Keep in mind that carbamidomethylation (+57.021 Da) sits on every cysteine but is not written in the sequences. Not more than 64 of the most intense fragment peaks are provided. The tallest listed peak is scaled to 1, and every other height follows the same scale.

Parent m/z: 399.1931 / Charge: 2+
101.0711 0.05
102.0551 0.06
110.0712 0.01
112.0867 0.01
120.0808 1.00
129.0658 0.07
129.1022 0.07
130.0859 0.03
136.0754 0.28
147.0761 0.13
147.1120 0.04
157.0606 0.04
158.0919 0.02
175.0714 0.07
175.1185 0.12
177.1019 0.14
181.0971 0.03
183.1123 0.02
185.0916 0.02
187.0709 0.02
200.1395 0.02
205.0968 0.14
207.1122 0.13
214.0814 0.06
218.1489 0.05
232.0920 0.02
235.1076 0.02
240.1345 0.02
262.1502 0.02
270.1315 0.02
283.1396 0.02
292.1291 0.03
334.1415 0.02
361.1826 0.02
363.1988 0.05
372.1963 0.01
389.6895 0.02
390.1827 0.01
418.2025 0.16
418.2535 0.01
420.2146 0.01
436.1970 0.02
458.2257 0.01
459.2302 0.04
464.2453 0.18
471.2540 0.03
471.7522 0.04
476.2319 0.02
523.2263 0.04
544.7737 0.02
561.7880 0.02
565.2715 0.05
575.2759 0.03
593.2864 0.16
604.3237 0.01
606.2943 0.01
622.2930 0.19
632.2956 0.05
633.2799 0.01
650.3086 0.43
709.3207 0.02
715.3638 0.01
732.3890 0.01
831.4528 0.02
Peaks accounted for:
175.1185  y1
262.1502  y2
363.1988  y3
464.2453  y4
593.2864  y5
650.3086  y6
205.0968  b2
334.1415  b3
158.0919  y1-NH3
575.2759  y5-H2O
632.2956  y6-H2O
633.2799  y6-NH3
177.1019  a2
390.1827  precursor-H2O 2+
187.0709  GE internal
102.0551  immonium E
112.0867  immonium R-NH3
120.0808  immonium F
Proposed peptide: FGETTSR (confidence 99%)
Cleavages seen: 6 of 6; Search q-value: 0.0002; From protein: Uncharacterized protein (MARPO_0030s0051, A0A2R6X872); Organism: Marchantia polymorpha; Stretches of unproven order: none
Further peaks fit a co-eluting peptide: SSGFGADR, 2+, precursor 398.68. Ions: b2 175.0714, b3 232.0920, y3 361.1826, y4 418.2025, y5 565.2715, y6 622.2930, y7 709.3207

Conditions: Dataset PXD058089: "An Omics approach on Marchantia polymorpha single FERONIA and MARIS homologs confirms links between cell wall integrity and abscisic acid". Source organism: Marchantia polymorpha. Sample conditions: run type: fraction series; material: thallus with rhizoids; pooled conditions: Tak-1, Tak-2, Mpfer-1, Mpmri-1; extract: strong cation exchange fractionation; fraction: SCX fraction 7. Proteins were subjected to digestion with trypsin. Precursors were fragmented using HCD; instrument: Q Exactive Plus.